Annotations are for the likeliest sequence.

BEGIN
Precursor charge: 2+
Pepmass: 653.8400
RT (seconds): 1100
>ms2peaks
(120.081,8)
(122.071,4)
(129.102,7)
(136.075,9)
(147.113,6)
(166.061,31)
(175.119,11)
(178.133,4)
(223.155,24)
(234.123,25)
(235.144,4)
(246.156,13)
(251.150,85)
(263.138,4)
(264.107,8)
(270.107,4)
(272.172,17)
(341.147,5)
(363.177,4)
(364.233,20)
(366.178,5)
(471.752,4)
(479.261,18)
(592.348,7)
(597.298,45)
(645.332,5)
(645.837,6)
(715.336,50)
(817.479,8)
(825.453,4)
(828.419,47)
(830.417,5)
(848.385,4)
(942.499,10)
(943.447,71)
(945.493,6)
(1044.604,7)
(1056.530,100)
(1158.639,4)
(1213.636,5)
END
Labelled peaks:
mz,ion
175.119,y(1) +R
246.156,y(2) +A
715.336,y(6)
828.419,y(7) +L
943.447,y(8) +D
1056.530,y(9) +I
597.298,y(10)(2+) +H
251.150,b(2) +IH
364.233,b(3) +I
479.261,b(4) +D
592.348,b(5) +L
223.155,a(2)
645.332,parent-NH3(2+)
341.147,int. PNE
366.178,int. HID
645.837,parent-NH3(2+) M+1
Shortlist:
1. IHIDLPNEQ(deam)AR | 0.55
2. IHIDLPN(deam)EQAR | 0.45
The fragments leave the site open.
Source protein: 26S proteasome regulatory subunit 10B (PSMC6, P62333) | Position in protein: 299-309 | Species: Homo sapiens | Observed mass: 1305.665 Da

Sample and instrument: The analysed material came from Homo sapiens. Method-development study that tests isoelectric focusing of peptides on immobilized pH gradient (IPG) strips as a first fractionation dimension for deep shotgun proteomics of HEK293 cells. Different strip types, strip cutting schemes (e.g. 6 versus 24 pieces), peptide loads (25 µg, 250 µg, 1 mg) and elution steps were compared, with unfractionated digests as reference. Sample conditions: run type: fraction series; strain: HEK293; material: cells; fraction: 09. The peptides come from proteins digested with trypsin. For these spectra the fragmentation method was HCD.